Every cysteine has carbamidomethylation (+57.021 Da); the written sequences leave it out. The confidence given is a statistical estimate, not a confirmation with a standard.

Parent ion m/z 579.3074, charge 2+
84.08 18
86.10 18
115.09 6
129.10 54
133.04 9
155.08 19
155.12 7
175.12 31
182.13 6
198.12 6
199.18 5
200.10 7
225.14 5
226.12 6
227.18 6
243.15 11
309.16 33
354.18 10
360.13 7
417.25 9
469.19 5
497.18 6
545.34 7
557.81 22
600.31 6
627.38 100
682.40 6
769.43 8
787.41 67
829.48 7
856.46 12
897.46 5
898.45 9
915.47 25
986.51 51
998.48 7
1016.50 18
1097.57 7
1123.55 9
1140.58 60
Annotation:
  175.12 y(1) +R
  417.25 y(3) +IE
  627.38 y(5) +PI
  787.41 y(6) +C
  915.47 y(7) +Q
  986.51 y(8) +A
  243.15 b(2) +(carb)-KA
  897.46 y(7)-18
  898.45 y(7)-17
  225.14 b(2)-18
  226.12 b(2)-17
  354.18 b(3)-17
  199.18 internal II-28
  200.10 internal AQ
  227.18 internal II
  360.13 internal AQC
  84.08 imm K-17
  86.10 imm L/I
  133.04 imm C(cam)
Proposed sequence: (carb)-KAQCPIIER (fairly high)
Mods: carbamylation on the N-terminus
Precursor mass error: -1.8 ppm
Share of listed intensity explained: 56%
Source protein: Small ribosomal subunit protein uS7 (RPS5, P26783)
Residues: 84-92
Protein's organism: Saccharomyces cerevisiae
Precursor neutral mass: 1156.600 Da
Order not shown by the fragments: P5-I6, I7-E8

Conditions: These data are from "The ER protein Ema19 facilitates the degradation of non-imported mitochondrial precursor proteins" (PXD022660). The study covers Chlamydomonas reinhardtii and Saccharomyces cerevisiae. Experimental condition: material: cell lysate; medium: full medium with 2% glucose; extract: GFP-Trap co-immunoprecipitation, on-bead tryptic digest. enzyme=trypsin. The peptides were measured on Q Exactive HF. Fragments with a clear isotope pattern were recalculated as singly charged ions.